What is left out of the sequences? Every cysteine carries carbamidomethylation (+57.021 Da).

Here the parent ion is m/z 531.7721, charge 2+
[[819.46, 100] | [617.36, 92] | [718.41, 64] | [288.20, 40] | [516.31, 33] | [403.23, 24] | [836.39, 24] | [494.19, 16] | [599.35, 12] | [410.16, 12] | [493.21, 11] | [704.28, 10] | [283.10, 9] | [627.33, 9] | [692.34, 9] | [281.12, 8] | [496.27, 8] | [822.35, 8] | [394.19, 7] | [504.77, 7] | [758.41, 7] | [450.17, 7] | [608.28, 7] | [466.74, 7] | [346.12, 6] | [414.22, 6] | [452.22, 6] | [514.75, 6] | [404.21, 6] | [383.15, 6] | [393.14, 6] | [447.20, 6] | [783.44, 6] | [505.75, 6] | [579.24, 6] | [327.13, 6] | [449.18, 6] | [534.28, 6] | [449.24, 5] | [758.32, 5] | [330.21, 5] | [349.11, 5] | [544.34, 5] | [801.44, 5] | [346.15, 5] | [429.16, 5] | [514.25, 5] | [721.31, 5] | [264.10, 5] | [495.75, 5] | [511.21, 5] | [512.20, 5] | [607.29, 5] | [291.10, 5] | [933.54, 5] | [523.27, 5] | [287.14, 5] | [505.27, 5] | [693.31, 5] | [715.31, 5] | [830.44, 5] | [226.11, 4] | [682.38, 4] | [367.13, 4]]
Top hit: ENTTTLDIR
Certainty: near certain
Modifications: none | Calculated mass: 1061.5353 Da | Matched intensity: 53% | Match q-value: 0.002 | Precursor neutral mass: 1061.530 Da
Assignments:
* 288.20 = y2
* 327.13 = b3-H2O
* 403.23 = y3
* 429.16 = b4-NH3
* 516.31 = y4
* 523.27 = parent-NH3 2+
* 599.35 = y5-H2O
* 617.36 = y5
* 718.41 = y6
* 758.32 = b7-NH3
* 801.44 = y7-H2O
* 819.46 = y7

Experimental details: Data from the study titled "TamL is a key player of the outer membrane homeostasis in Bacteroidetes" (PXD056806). Source species: Flavobacterium johnsoniae. Protein cleavage by trypsin. Mass spectrometer used: timsTOF Pro.